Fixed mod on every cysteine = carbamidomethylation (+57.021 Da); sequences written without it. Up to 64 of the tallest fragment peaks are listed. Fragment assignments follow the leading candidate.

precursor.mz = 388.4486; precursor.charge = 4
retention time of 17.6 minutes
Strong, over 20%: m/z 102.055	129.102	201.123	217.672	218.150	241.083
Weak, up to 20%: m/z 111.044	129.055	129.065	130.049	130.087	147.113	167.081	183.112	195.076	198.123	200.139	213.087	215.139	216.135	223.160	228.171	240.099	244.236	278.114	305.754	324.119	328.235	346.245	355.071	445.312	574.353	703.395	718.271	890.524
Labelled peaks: y1 (147.113); y2 (218.150); y3 (346.245); y4 (445.312); y4^2 (223.160); y5 (574.353); y6 (703.395); y1-H2O (129.102); y1-NH3 (130.087); y2-H2O (200.139); y2-NH3 (201.123); y3-H2O (328.235); b2-H2O (240.099); b2-NH3 (241.083); b6-NH3 (718.271); E immonium (102.055)
Likeliest peptide: QEM(+15.99)SKDLEEVKAK (99%)
Molecular formula: C64H111N17O25S
Calculated monoisotopic mass: 1549.7658 Da
Protein: Apolipoprotein A-I (APOA1, P02647)
Residues: 108-120
Protein's organism: Homo sapiens
Observed mass: 1549.765 Da
Residues the ladder does not order: Q1-L7

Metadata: Sampled organism(s): Homo sapiens. Recorded for this sample: material: HDL from plasma; clinical group: healthy control (potential kidney donor). The enzyme used for digestion was trypsin. The instrument was Q Exactive.